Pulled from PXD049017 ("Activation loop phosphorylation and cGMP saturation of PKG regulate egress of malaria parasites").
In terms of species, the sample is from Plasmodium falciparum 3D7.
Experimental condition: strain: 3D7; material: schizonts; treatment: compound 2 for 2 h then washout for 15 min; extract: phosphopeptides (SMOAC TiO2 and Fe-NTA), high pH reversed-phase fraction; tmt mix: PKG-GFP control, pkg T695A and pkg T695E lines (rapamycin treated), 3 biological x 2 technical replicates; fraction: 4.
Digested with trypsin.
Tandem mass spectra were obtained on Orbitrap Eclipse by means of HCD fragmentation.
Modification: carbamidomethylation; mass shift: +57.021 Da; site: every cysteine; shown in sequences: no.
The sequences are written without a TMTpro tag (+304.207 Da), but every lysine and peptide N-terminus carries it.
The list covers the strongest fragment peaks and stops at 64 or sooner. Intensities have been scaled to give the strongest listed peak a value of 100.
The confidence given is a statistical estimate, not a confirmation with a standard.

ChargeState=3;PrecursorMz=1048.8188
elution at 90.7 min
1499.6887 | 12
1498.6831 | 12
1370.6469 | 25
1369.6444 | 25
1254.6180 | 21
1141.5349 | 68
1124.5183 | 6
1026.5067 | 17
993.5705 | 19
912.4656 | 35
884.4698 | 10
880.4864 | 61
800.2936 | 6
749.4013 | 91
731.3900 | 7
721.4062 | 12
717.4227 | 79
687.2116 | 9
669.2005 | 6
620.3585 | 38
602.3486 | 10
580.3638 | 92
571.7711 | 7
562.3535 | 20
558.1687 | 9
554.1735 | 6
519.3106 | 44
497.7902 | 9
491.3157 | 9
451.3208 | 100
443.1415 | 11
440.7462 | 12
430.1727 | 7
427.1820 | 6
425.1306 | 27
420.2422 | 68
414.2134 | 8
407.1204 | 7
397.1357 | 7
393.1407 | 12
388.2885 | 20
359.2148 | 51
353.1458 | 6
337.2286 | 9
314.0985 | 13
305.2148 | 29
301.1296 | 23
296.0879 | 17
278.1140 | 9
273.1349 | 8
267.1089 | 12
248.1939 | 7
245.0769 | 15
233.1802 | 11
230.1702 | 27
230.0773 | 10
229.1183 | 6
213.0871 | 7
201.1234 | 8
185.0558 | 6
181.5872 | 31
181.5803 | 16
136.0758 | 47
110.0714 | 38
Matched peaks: 110.07 immonium H; 136.08 immonium Y; 201.12 int VT; 229.12 int DI; 230.08 int ND; 245.08 int DE; 267.11 int HE; 273.13 int YH-CO; 278.11 int YN; 301.13 int YH; 305.21 intact tag; 359.21 y(3)^2; 393.14 int YND; 414.21 int IYH; 420.24 b(1); 430.17 int YHE; 440.75 y(4)^2; 451.32 y(1); 491.32 a(2); 519.31 b(2); 562.35 y(2)-H2O; 580.36 y(2); 602.35 b(3)-H2O; 620.36 b(3); 717.42 y(3); 721.41 a(4); 731.39 b(4)-H2O; 749.40 b(4); 880.49 y(4); 884.47 a(5); 912.47 b(5); 993.57 y(5); 1026.51 b(6); 1124.52 b(7)-NH3; 1141.53 b(7); 1254.62 b(8); 1369.64 b(9); 1370.65 b(9) 13C; 1498.68 b(10); 1499.69 b(10) 13C
Assignment: DVTEYNDIDEES[+79.9663]DEIIYHEK
Reliability: firm, 99%
Share of listed intensity explained: 81%
Cleavages seen: 15 of 19
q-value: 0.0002
From protein: Uncharacterized protein (PF3D7_0615000, C6KSZ1)
Measured neutral mass: 3143.435 Da